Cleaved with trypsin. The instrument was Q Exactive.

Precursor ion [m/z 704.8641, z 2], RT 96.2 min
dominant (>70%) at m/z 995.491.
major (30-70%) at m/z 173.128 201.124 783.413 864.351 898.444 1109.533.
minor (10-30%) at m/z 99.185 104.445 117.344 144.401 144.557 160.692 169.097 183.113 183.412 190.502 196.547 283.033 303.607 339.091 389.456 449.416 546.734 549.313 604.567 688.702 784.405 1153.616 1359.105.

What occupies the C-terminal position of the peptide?
The residue is arginine (R).

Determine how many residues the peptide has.
The peptide is 13 residues long.

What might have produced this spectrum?
VTVNPDFSFGAVR, firm, 99%

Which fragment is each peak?
173.13 = a2; 183.11 = b2-H2O; 201.12 = b2; 549.31 = y5; 783.41 = y7; 898.44 = y8; 995.49 = y9; 1109.53 = y10

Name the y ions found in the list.
y5, y7, y8, y9 and y10.

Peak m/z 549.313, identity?
You are looking at y5 at m/z 549.313, which corresponds to the last 5 residues (FGAVR), charge 1+.

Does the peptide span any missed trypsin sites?
No, none.

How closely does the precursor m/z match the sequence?
The m/z calculates to 704.8646, so the error is -0.7 ppm.